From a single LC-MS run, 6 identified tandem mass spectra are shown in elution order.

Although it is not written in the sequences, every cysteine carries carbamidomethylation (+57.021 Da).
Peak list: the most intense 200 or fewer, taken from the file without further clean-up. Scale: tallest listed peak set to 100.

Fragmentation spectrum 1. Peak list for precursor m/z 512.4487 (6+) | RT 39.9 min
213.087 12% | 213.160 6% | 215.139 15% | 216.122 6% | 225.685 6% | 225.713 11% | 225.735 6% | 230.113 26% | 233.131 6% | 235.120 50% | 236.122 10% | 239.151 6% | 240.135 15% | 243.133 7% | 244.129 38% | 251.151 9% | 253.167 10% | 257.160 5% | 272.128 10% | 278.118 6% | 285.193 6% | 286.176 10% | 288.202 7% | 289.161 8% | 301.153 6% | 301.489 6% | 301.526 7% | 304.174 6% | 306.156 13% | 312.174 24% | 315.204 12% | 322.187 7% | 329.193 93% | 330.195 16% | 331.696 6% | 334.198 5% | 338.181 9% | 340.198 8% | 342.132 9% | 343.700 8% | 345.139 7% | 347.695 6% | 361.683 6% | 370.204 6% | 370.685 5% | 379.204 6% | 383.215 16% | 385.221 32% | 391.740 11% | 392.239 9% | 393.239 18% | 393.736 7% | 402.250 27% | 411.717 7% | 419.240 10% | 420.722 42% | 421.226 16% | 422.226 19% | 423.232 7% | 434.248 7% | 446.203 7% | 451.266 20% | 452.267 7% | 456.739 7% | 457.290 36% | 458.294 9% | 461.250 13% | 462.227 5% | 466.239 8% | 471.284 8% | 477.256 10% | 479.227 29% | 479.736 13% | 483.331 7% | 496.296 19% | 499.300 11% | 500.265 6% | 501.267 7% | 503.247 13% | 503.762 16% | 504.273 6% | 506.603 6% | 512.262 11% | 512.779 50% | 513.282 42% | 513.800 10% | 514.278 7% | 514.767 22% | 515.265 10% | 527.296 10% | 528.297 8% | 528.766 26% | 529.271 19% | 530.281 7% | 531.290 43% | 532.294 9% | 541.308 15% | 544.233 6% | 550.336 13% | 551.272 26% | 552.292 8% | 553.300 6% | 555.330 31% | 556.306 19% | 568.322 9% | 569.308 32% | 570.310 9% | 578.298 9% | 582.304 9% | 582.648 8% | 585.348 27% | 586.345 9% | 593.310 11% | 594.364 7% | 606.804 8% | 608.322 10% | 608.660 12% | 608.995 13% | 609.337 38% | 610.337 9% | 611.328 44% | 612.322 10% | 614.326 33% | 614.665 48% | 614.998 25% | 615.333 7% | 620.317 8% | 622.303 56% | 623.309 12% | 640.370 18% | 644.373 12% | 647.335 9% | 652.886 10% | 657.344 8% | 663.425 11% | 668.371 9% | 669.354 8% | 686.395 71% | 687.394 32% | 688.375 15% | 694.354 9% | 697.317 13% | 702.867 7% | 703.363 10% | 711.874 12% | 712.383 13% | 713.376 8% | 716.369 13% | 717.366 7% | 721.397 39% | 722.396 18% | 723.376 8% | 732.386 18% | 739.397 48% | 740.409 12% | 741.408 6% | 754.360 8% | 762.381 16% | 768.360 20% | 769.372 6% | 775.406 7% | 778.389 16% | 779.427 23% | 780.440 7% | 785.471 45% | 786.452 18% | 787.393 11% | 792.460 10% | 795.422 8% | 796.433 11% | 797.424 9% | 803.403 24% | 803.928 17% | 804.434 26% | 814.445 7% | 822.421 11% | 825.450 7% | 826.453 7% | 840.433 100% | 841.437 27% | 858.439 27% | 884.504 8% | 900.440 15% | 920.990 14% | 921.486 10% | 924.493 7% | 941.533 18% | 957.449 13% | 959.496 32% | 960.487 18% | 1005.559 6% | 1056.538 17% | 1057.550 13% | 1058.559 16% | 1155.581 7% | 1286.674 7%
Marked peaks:
mz,ion
329.19,y3 +PGR
457.29,y4 +K
585.35,y5 +Q
686.40,y6 +T
343.70,y6(2+)
785.47,y7 +V
393.24,y7(2+)
471.28,y9(2+) +GV
711.87,y13(2+)
803.93,y15(2+) +AL
920.99,y17(2+) +PH
614.33,y17(3+)
555.33,b5
739.40,b7 +PS
370.20,b7(2+)
568.32,y5-17
668.37,y6-18
434.25,y8-17(2+)
702.87,y13-18(2+)
703.36,y13-17(2+)
795.42,y15-17(2+)
721.40,b7-18
556.31,b11-18(2+)
723.38,b14-17(2+)
244.13,int. SVG
306.16,int. PHA
322.19,int. HAL
345.14,int. TQD
385.22,int. LRD
419.24,int. PHAL
423.23,int. ALHT
657.34,int. PHALHT
330.20,y3 iso1
458.29,y4 iso1
614.67,y17(3+) iso1
615.00,y17(3+) iso2
615.33,y17(3+) iso3
687.39,y6 iso1
722.40,b7-18 iso1
804.43,y15(2+) iso1
921.49,y17(2+) iso1
Proposed sequence: AVLRDPSFSVGVPHALHTQDGVVTQKPGR at M+1, high, 90%

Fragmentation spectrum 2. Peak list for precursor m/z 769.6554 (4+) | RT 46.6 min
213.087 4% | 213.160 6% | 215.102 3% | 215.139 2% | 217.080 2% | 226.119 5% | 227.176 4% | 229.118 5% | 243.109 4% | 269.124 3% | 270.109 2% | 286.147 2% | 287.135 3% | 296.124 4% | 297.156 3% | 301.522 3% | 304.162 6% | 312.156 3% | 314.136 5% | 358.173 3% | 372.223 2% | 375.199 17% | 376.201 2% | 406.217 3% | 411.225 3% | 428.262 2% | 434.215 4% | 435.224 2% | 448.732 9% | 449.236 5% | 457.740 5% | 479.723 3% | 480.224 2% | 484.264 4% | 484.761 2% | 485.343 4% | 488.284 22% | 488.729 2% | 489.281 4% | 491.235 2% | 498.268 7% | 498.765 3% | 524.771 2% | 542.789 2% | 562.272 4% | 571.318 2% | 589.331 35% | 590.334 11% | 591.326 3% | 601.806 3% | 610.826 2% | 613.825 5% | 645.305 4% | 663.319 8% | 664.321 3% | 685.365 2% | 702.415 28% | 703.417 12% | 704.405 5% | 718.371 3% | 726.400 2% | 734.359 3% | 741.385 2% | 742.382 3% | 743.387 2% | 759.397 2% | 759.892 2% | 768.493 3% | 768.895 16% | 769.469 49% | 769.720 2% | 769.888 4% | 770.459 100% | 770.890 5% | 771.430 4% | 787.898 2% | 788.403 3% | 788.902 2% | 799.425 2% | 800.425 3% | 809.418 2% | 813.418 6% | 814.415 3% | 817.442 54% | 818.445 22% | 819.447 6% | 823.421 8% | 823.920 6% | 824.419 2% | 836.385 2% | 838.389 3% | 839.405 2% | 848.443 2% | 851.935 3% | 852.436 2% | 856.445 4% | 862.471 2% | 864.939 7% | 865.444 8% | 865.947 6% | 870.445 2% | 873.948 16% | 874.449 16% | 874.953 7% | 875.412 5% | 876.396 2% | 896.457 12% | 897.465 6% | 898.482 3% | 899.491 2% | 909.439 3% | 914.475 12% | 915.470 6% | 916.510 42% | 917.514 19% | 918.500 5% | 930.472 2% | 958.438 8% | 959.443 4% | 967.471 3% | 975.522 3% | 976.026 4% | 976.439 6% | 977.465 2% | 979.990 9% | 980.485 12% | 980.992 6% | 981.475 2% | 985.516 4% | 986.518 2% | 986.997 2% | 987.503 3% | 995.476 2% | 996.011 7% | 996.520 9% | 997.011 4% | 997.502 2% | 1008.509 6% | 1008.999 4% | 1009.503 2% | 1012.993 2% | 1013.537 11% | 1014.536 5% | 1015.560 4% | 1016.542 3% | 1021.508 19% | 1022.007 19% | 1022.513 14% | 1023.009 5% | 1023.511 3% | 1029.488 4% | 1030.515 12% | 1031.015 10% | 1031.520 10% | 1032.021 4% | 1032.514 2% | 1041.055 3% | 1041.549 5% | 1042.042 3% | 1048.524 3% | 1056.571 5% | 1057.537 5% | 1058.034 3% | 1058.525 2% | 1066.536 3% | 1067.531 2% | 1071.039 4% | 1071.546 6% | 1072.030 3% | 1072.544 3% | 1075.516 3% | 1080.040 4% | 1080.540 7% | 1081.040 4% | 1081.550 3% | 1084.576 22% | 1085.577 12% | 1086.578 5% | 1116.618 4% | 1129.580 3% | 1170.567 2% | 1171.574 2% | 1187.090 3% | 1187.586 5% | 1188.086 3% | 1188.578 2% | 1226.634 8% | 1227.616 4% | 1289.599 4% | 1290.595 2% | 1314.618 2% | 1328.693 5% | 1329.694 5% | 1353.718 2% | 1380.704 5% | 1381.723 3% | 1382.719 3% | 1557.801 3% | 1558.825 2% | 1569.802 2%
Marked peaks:
mz,ion
304.16,y2 +ER
375.20,y3 +A
488.28,y4 +L
589.33,y5 +T
702.42,y6 +L
817.44,y7 +D
916.51,y8 +V
1015.56,y9 +V
1116.62,y10 +T
1328.69,y12 +PD
1557.80,y15 +GAT
996.01,y20(2+)
428.26,b4
685.37,b6 +EQ
742.38,b7 +G
813.42,b8 +A
914.48,b9 +T
457.74,b9(2+)
1013.54,b10 +V
1084.58,b11 +A
542.79,b11(2+)
591.33,b12(2+) +P
1380.70,b15 +GAA
759.40,b16(2+) +H
787.90,b17(2+) +G
823.42,b18(2+) +A
873.95,b19(2+) +T
979.99,b21(2+) +PD
1030.52,b22(2+) +T
1080.04,b23(2+) +V
1129.58,b24(2+) +V
1187.09,b25(2+) +D
286.15,y2-18
287.14,y2-17
358.17,y3-17
571.32,y5-18
799.43,y7-18
800.43,y7-17
987.00,y20-18(2+)
896.46,b9-18
448.73,b9-18(2+)
498.27,b10-18(2+)
610.83,b13-18(2+)
864.94,b19-18(2+)
1021.51,b22-18(2+)
1071.04,b23-18(2+)
1071.55,b23-17(2+)
213.09,int. PD
215.10,int. VD
215.14,int. LT
217.08,int. DT
226.12,int. APG
229.12,int. DL
296.12,int. TPD-18
297.16,int. APGA
314.14,int. TPD
434.22,int. PGAAH
491.24,int. PGAAHG
376.20,y3 iso1
449.24,b9-18(2+) iso1
498.77,b10-18(2+) iso1
590.33,y5 iso1
703.42,y6 iso1
743.39,b7 iso1
788.40,b17(2+) iso1
788.90,b17(2+) iso2
814.42,b8 iso1
818.45,y7 iso1
819.45,y7 iso2
823.92,b18(2+) iso1
824.42,b18(2+) iso2
865.44,b19-18(2+) iso1
865.95,b19-18(2+) iso2
874.45,b19(2+) iso1
874.95,b19(2+) iso2
897.47,b9-18 iso1
917.51,y8 iso1
980.49,b21(2+) iso1
980.99,b21(2+) iso2
987.50,y20-18(2+) iso1
996.52,y20(2+) iso1
1014.54,b10 iso1
1022.01,b22-18(2+) iso1
1022.51,b22-18(2+) iso2
1023.01,b22-18(2+) iso3
1031.02,b22(2+) iso1
1031.52,b22(2+) iso2
1032.02,b22(2+) iso3
1080.54,b23(2+) iso1
1081.04,b23(2+) iso2
1081.55,b23(2+) iso3
1085.58,b11 iso1
1086.58,b11 iso2
1187.59,b25(2+) iso1
1188.09,b25(2+) iso2
1188.58,b25(2+) iso3
1329.69,y12 iso1
Proposed sequence: SALREQGATVAPGAAHGATPDTVVDLTLAER at M+1, very high, 99%

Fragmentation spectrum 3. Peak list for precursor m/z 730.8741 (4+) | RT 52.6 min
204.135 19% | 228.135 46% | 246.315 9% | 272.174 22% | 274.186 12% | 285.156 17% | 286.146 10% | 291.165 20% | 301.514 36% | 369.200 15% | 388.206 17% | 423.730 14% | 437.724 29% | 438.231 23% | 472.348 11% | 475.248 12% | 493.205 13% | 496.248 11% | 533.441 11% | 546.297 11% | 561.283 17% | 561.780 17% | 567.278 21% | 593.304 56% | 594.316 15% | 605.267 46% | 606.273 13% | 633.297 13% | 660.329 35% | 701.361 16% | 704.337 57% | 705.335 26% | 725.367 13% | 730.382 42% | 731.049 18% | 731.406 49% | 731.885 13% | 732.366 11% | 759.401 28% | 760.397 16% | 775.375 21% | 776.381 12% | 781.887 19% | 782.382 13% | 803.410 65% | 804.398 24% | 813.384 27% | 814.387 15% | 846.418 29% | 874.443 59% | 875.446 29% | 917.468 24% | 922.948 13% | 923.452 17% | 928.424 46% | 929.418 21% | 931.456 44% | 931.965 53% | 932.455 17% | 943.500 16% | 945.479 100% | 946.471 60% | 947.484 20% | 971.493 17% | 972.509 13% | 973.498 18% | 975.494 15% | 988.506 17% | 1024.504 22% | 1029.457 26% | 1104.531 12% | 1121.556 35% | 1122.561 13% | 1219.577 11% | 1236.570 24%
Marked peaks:
mz,ion
204.14,y2 +GK
291.17,y3 +S
438.23,y4 +F
567.28,y5 +E
1121.56,y10
561.28,y10(2+)
1236.57,y11 +D
781.89,y14(2+) +NLV
931.46,y17(2+) +GNQ
605.27,b5
704.34,b6 +V
803.41,b7 +V
874.44,b8 +A
437.72,b8(2+)
945.48,b9 +A
1104.53,y10-17
922.95,y17-17(2+)
228.14,int. NL
285.16,int. IGN
561.78,y10(2+) iso1
606.27,b5 iso1
705.34,b6 iso1
782.38,y14(2+) iso1
875.45,b8 iso1
923.45,y17-17(2+) iso1
931.97,y17(2+) iso1
1122.56,y10 iso1
Proposed sequence: AFRDDVVAAIGNQNLVDVRSPDEFSGK at M+1, very high, 99%

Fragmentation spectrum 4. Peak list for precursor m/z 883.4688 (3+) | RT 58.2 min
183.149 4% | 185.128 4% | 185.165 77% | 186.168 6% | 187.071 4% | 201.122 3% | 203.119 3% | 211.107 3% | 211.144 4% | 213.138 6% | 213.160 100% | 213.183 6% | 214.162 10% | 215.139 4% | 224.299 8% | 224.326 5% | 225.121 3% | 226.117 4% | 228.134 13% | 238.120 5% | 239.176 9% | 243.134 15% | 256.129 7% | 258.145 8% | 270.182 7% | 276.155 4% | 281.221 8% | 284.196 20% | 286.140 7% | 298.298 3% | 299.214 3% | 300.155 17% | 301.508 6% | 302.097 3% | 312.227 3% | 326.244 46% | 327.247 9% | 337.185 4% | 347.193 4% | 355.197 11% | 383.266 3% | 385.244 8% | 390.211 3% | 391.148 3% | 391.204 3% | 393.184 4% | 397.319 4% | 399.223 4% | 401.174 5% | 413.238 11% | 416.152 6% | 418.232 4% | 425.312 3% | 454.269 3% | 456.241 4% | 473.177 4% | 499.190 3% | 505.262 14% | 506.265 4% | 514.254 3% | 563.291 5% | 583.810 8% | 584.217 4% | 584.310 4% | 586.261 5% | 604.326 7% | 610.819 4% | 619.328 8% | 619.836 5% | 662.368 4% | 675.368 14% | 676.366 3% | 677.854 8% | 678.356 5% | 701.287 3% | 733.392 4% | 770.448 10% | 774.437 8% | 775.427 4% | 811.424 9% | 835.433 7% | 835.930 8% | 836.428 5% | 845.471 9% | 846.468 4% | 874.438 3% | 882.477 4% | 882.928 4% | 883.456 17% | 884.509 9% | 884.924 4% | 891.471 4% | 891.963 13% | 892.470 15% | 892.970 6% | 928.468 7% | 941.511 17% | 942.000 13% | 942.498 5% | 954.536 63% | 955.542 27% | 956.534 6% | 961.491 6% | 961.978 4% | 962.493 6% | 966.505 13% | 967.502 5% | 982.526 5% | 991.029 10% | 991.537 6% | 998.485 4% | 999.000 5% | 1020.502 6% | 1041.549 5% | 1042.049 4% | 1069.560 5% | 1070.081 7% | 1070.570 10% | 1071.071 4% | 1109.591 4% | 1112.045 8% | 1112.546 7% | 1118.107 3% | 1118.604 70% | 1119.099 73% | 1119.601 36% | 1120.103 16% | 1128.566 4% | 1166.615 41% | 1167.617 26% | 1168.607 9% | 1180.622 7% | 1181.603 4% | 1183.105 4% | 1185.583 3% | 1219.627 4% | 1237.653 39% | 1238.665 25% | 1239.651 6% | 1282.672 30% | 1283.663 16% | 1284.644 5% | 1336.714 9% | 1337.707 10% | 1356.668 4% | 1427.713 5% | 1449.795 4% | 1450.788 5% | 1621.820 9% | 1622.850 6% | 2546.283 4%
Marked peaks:
mz,ion
276.16,y2 +EK
347.19,y3 +A
418.23,y4 +A
505.26,y5 +S
604.33,y6 +V
675.37,y7 +A
774.44,y8 +V
845.47,y9 +A
982.53,y10 +H
1069.56,y11 +S
1166.62,y12 +P
583.81,y12(2+)
1237.65,y13 +A
619.33,y13(2+)
1336.71,y14 +V
1449.80,y15 +L
811.42,y17(2+) +GD
961.49,y20(2+) +GGW
1112.05,y23(2+) +GED
213.16,b2 +IV
326.24,b3 +L
425.31,b4 +V
258.15,y2-18
1219.63,y13-18
610.82,y13-17(2+)
928.47,b19-18(2+)
185.17,a2
397.32,a4
187.07,int. GE
238.12,int. APS-18
256.13,int. APS
270.18,int. LVG
284.20,int. LVA
286.14,int. VGE
302.10,int. GED
312.23,int. VLV
355.20,int. VAPS
399.22,int. LVGE
563.29,int. PSHAVA
186.17,a2 iso1
214.16,b2 iso1
327.25,b3 iso1
506.27,y5 iso1
584.31,y12(2+) iso1
676.37,y7 iso1
846.47,y9 iso1
1070.57,y11 iso1
1112.55,y23(2+) iso1
1167.62,y12 iso1
1238.67,y13 iso1
1337.71,y14 iso1
1450.79,y15 iso1
Proposed sequence: IVLVGEDGGWGDLVAPSHAVAVSAAEK at M+1, very high, 99%

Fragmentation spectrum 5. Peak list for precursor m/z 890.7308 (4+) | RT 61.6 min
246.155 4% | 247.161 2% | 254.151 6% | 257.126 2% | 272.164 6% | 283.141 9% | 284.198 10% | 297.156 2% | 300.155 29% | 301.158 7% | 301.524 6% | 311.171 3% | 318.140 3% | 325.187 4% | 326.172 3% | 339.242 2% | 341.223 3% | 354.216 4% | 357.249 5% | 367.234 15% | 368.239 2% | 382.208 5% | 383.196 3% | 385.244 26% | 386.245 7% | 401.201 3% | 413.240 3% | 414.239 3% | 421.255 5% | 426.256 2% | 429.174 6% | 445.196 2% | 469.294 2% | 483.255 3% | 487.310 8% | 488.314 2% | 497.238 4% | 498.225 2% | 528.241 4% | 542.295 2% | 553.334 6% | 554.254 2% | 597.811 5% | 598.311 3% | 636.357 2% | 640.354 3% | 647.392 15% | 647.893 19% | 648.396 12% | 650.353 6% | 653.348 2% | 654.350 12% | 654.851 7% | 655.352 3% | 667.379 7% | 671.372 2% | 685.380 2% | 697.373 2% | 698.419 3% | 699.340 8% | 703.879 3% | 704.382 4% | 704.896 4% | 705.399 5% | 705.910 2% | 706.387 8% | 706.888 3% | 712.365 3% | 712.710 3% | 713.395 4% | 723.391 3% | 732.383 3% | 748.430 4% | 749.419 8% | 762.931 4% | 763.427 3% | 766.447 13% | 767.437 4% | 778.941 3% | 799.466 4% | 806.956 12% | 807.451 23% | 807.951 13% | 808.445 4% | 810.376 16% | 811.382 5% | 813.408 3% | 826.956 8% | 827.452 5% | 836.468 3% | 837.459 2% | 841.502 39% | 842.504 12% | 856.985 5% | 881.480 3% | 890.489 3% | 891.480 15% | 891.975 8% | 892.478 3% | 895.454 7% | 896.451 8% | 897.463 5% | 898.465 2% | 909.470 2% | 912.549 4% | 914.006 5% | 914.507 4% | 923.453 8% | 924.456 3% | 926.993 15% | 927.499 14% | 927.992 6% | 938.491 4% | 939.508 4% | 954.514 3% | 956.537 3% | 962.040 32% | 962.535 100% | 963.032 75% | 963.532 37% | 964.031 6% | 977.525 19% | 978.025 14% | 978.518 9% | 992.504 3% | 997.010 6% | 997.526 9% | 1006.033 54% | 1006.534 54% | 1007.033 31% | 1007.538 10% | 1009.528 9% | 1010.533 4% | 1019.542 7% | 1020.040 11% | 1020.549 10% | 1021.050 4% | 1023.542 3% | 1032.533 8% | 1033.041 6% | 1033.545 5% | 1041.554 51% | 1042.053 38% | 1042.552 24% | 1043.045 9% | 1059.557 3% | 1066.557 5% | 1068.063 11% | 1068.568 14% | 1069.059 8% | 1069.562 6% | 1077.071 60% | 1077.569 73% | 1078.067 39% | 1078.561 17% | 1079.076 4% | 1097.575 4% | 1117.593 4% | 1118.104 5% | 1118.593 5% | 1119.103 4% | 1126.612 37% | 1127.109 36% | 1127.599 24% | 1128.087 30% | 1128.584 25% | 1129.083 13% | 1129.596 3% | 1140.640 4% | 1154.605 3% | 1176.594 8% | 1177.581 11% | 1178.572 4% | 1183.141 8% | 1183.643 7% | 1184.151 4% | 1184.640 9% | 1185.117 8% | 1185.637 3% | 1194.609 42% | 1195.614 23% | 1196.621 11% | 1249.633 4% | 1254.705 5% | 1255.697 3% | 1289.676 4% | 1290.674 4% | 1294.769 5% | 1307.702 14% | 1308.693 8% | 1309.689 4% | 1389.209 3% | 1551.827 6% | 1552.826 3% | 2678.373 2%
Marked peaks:
mz,ion
487.31,y4
713.40,y6 +PE
841.50,y7 +K
421.26,y7(2+)
956.54,y8 +D
706.39,y13(2+)
762.93,y14(2+) +L
826.96,y15(2+) +Q
926.99,y17(2+) +AE
977.53,y18(2+) +T
1006.03,y19(2+) +G
1041.55,y20(2+) +A
1077.07,y21(2+) +A
1126.61,y22(2+) +V
1183.14,y23(2+) +I
284.20,b3 +LGL
385.24,b4 +T
553.33,b6 +PA
667.38,b7 +N
766.45,b8 +V
881.48,b9 +N[Deamidated]
938.49,b10 +G
1009.53,b11 +A
1066.56,b12 +G
1194.61,b13 +Q
1307.70,b14 +I
939.51,y8-17
697.37,y13-18(2+)
997.53,y19-17(2+)
1032.53,y20-18(2+)
1068.06,y21-18(2+)
1117.59,y22-18(2+)
367.23,b4-18
650.35,b7-17
748.43,b8-18
749.42,b8-17
992.50,b11-17
1176.59,b13-18
1177.58,b13-17
1289.68,b14-18
1290.67,b14-17
357.25,a4
257.13,int. AGQ
283.14,int. PAN
382.21,int. PANV
383.20,int. PEGV
497.24,int. PANVN[Deamidated]
554.25,int. PANVN[Deamidated]G
368.24,b4-18 iso1
386.25,b4 iso1
488.31,y4 iso1
706.89,y13(2+) iso1
763.43,y14(2+) iso1
827.45,y15(2+) iso1
842.50,y7 iso1
927.50,y17(2+) iso1
978.03,y18(2+) iso1
978.52,y18(2+) iso2
1006.53,y19(2+) iso1
1007.03,y19(2+) iso2
1007.54,y19(2+) iso3
1010.53,b11 iso1
1033.04,y20-18(2+) iso1
1033.55,y20-18(2+) iso2
1042.05,y20(2+) iso1
1042.55,y20(2+) iso2
1043.05,y20(2+) iso3
1068.57,y21-18(2+) iso1
1077.57,y21(2+) iso1
1078.07,y21(2+) iso2
1078.56,y21(2+) iso3
1118.10,y22-18(2+) iso1
1127.11,y22(2+) iso1
1183.64,y23(2+) iso1
1184.15,y23(2+) iso2
1195.61,b13 iso1
1196.62,b13 iso2
Proposed sequence: LGLTPANVN[Deamidated]GAGQIVAAGTAEQLAALAEDKPEGVRR at M+1, high, 90%

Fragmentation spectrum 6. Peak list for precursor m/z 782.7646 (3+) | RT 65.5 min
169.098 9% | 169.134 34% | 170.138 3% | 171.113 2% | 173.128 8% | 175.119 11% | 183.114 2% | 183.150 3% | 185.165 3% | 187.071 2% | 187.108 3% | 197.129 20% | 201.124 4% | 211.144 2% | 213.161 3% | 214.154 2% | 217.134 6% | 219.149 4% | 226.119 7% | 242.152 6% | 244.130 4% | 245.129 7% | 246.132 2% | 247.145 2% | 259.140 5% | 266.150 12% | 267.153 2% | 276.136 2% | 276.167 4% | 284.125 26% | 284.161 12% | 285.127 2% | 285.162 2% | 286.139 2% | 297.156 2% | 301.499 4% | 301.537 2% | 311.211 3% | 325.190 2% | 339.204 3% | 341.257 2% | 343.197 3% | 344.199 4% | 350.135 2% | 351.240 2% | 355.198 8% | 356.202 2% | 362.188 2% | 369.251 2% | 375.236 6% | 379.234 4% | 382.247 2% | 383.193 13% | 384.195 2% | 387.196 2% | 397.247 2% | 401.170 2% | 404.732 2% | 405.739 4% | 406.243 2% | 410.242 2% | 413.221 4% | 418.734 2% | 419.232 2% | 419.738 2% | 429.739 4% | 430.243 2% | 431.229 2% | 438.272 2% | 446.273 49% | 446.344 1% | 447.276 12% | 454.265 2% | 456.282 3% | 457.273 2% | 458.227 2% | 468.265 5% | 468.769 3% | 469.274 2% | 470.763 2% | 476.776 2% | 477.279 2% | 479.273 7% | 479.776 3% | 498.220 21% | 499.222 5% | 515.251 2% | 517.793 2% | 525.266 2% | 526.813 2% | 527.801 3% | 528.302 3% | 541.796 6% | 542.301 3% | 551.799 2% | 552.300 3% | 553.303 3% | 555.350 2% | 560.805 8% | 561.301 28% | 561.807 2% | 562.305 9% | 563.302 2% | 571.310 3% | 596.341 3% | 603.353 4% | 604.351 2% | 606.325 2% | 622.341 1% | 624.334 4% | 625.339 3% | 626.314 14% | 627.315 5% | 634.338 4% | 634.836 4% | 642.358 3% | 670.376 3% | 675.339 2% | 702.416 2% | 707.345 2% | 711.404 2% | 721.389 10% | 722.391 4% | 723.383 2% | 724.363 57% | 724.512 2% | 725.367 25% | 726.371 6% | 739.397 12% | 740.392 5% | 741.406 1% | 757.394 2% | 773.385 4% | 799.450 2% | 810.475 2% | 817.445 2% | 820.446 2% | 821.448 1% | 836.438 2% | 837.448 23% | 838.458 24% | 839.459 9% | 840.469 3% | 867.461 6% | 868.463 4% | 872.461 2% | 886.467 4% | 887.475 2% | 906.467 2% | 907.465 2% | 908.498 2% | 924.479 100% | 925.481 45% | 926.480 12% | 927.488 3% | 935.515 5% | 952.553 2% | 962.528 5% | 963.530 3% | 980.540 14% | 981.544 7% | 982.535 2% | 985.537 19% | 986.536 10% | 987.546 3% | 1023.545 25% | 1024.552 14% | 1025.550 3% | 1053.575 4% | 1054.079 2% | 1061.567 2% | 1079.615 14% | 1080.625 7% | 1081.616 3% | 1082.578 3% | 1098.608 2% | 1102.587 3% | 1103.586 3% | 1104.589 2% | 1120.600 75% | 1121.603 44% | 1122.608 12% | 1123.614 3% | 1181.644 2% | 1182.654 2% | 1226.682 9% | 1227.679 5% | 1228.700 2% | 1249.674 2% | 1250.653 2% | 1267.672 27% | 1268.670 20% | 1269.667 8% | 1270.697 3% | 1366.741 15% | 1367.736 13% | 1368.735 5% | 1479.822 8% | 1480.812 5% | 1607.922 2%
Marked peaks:
mz,ion
175.12,y1 +R
276.17,y2 +T
375.24,y3 +V
446.27,y4 +A
561.30,y5 +D
724.36,y6 +Y
837.45,y7 +I
924.48,y8 +S
1023.55,y9 +V
1120.60,y10 +P
560.81,y10(2+)
1267.67,y11 +F
634.34,y11(2+)
1366.74,y12 +V
1479.82,y13 +I
1607.92,y14 +K
242.15,b3 +AGL
339.20,b4 +P
410.24,b5 +A
525.27,b6 +D
624.33,b7 +V
867.46,b9 +DK
980.54,b10 +I
1079.62,b11 +V
1226.68,b12 +F
259.14,y2-17
707.35,y6-17
906.47,y8-18
1102.59,y10-18
551.80,y10-18(2+)
1250.65,y11-17
606.33,b7-18
962.53,b10-18
214.15,a3
311.21,a4
382.25,a5
596.34,a7
839.46,a9
952.55,a10
169.10,int. PA
169.13,int. PV-28
171.11,int. GL
173.13,int. SI-28
183.11,int. SI-18
183.15,int. LP-28
185.17,int. IV-28
187.07,int. AD
187.11,int. VS
197.13,int. PV
201.12,int. SI
211.14,int. LP
213.16,int. IV
217.13,int. FP-28
219.15,int. VF-28
244.13,int. DK
245.13,int. FP
247.15,int. VF
266.15,int. PVS-18
284.13,int. PAD
284.16,int. PVS
286.14,int. ADV
341.26,int. KIV
343.20,int. VDK
344.20,int. VFP
350.14,int. YDA
383.19,int. PADV
397.25,int. PVSI
401.17,int. ADVD
431.23,int. FPVS
456.28,int. VDKI
458.23,int. DVDK
498.22,int. PADVD
626.31,int. PADVDK
675.34,int. PVSIYD
170.14,int. PV-28 iso1
246.13,int. FP iso1
267.15,int. PVS-18 iso1
285.13,int. PAD iso1
285.16,int. PVS iso1
384.20,int. PADV iso1
447.28,y4 iso1
499.22,int. PADVD iso1
562.31,y5 iso1
625.34,b7 iso1
627.32,int. PADVDK iso1
634.84,y11(2+) iso1
725.37,y6 iso1
726.37,y6 iso2
838.46,y7 iso1
840.47,a9 iso1
868.46,b9 iso1
925.48,y8 iso1
926.48,y8 iso2
927.49,y8 iso3
963.53,b10-18 iso1
981.54,b10 iso1
1024.55,y9 iso1
1025.55,y9 iso2
1080.63,b11 iso1
1103.59,y10-18 iso1
1104.59,y10-18 iso2
1121.60,y10 iso1
1122.61,y10 iso2
1123.61,y10 iso3
1227.68,b12 iso1
1268.67,y11 iso1
1269.67,y11 iso2
1367.74,y12 iso1
1368.74,y12 iso2
Proposed sequence: AGLPADVDKIVFPVSIYDAVTR, very high, 99%

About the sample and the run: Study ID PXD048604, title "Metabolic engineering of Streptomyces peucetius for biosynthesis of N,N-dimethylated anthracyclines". Material from Streptomyces peucetius subsp. caesius was analysed. The protein sample was treated with trypsin for digestion. The fragmentation method was HCD, and the measurements were made on Q Exactive HF.